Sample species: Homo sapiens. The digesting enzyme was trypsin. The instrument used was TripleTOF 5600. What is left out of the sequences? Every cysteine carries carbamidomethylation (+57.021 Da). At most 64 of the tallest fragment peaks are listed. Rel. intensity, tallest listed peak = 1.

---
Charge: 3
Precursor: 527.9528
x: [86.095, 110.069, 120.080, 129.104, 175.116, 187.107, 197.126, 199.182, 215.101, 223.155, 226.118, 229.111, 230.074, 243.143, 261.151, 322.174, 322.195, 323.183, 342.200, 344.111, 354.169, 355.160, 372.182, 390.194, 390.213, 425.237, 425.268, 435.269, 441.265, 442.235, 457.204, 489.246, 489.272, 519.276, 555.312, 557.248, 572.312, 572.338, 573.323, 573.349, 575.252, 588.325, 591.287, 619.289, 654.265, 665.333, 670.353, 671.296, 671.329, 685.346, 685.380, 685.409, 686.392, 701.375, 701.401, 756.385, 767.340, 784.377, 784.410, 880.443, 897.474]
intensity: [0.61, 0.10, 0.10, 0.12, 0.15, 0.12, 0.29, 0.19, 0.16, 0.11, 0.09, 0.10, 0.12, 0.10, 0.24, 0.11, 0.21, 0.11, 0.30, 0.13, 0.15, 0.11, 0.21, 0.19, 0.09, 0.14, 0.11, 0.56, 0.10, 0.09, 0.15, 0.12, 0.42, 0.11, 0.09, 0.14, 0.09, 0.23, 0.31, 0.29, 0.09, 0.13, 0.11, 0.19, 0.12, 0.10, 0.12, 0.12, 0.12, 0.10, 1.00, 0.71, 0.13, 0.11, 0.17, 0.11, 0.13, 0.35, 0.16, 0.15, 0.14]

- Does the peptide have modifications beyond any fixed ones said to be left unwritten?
  No modification to report.

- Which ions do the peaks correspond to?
  86.10 immonium L/I
199.18 a2
243.14 y2-H2O
261.15 y2
342.20 b3
372.18 y3-H2O
390.19 y3
425.24 internal PVVE
441.27 b4
489.27 y4
555.31 b5
588.33 y5
670.35 b6
685.38 y6
756.39 a7
767.34 b7-NH3
784.38 b7
880.44 b8-NH3
897.47 b8

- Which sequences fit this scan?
  ILDVNDNIPVVENK (high, 99%)